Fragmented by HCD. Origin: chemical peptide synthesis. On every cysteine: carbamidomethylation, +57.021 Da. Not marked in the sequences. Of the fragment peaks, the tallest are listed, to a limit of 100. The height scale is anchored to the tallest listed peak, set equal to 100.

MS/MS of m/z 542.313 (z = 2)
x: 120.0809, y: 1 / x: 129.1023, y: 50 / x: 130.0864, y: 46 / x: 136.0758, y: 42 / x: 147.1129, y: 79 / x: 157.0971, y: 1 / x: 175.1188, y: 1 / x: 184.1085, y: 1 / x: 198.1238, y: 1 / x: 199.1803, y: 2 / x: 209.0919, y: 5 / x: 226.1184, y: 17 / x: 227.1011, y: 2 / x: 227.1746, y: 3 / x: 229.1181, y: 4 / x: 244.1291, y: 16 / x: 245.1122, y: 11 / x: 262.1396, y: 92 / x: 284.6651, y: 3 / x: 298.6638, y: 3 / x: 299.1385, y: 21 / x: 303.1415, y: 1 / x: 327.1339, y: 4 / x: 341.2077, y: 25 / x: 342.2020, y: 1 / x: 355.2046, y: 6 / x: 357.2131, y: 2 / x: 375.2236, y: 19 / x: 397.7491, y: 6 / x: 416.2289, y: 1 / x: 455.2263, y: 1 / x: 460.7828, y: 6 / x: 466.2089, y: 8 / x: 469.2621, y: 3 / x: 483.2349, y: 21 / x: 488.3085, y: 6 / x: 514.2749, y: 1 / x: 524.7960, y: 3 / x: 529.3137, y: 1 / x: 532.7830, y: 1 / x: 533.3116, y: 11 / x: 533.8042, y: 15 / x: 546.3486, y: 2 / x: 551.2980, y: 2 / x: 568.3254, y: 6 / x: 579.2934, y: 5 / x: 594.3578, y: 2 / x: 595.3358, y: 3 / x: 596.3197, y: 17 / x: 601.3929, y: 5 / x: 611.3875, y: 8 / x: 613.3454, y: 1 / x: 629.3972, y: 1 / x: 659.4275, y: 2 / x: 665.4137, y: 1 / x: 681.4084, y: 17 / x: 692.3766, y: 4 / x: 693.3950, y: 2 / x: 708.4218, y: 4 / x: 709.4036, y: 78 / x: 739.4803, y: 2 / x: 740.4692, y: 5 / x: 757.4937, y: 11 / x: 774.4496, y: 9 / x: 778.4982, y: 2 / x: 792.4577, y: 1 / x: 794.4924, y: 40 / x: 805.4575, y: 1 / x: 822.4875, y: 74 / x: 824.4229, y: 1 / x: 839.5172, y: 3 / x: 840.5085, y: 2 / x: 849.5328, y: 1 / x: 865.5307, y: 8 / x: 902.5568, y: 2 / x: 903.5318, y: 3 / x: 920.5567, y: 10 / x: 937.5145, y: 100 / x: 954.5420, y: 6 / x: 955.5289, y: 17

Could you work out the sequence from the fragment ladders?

Precursor m/z 542.313, charge 2+, neutral mass 1082.611 Da.

We read the y series from the C-terminus, starting from water plus a proton (19.018):
y1 147.1129: +128.0951 = K
y2 262.1396: +115.0267 = D
y3 375.2236: +113.0840 = L/I
y4 488.3085: +113.0849 = L/I
y5 601.3929: +113.0844 = L/I
y6 757.4937: +156.1008 = R
y7 920.5567: +163.0630 = Y
The last y ion falls 163.06 short of MH+, which corresponds to Y

From the N-terminus, the b series, with one proton (1.007) as its origin:
b2 327.1339: +326.1266 = perhaps Y + Y
b3 483.2349: +156.1010 = R
b4 596.3197: +113.0848 = L/I
b5 709.4036: +113.0839 = L/I
b6 822.4875: +113.0839 = L/I
b7 937.5145: +115.0270 = D
Interval from the last b ion to the full peptide (MH+ less H2O): 128.09 = K

Record: peptide YYRILIDK, matched; mass 1082.612 Da, calculated. The steps do not tell L from I, so the letters chosen there are not shown by the ladders.

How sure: confident
Explained peaks: 129.1023 y1-18; 130.0864 y1-17; 136.0758 imm Y; 147.1129 y1; 199.1803 int. IL-28; 227.1746 int. IL; 229.1181 int. ID; 244.1291 y2-18; 245.1122 y2-17; 262.1396 y2; 298.6638 b4^2; 299.1385 a2; 327.1339 b2; 342.2020 int. LID; 355.2046 b5^2; 357.2131 y3-18; 375.2236 y3; 460.7828 y7^2; 466.2089 b3-17; 469.2621 b7^2; 483.2349 b3; 488.3085 y4; 533.3116 precursor-18^2; 533.8042 precursor-17^2; 568.3254 a4; 579.2934 b4-17; 596.3197 b4; 601.3929 y5; 681.4084 a5; 692.3766 b5-17; 709.4036 b5; 739.4803 y6-18; 740.4692 y6-17; 757.4937 y6; 794.4924 a6; 805.4575 b6-17; 822.4875 b6; 903.5318 y7-17; 920.5567 y7; 937.5145 b7